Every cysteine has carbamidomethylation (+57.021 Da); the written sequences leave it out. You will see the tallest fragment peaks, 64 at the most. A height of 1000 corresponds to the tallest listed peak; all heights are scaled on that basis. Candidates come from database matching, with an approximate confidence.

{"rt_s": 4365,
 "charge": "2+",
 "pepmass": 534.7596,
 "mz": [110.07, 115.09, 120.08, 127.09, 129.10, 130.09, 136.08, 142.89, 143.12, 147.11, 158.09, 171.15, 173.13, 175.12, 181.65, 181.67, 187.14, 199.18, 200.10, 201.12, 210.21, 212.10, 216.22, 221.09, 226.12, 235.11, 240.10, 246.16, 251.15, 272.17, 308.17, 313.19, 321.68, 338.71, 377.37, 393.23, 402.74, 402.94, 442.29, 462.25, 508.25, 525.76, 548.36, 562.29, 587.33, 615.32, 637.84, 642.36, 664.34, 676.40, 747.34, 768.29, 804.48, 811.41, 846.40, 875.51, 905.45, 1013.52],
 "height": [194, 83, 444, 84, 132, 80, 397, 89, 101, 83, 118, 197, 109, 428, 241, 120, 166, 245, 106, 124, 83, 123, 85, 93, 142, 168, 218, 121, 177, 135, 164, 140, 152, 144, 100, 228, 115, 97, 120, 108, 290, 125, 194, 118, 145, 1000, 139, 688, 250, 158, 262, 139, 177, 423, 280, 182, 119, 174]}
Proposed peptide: QEFGVDAFR (prob. 0.99)
Mods: none
Elemental formula: C48H69N13O15
Calculated mass: 1067.5036 Da
Precursor error: +1.0 ppm
Intensity explained: 24%
Protein match: Putative diacyglycerol O-acyltransferase Rv0221 (Rv0221, P9WKB7)
Species: Mycobacterium tuberculosis
Neutral mass: 1067.505 Da
Interpreted peaks:
y1+ 175.12
y3+ 393.23
y4+ 508.25
y6+ 664.34
y7+ 811.41
b7+ 747.34
y1-NH3+ 158.09
b2-H2O+ 240.10
imm. F 120.08

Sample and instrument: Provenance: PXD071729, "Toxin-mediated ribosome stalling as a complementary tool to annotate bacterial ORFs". Origin (species): Mycobacterium tuberculosis H37Rv. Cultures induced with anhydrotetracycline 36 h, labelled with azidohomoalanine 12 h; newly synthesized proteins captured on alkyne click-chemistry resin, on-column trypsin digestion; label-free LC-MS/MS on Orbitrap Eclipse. The proteins were cleaved with trypsin. Measured on Orbitrap Eclipse.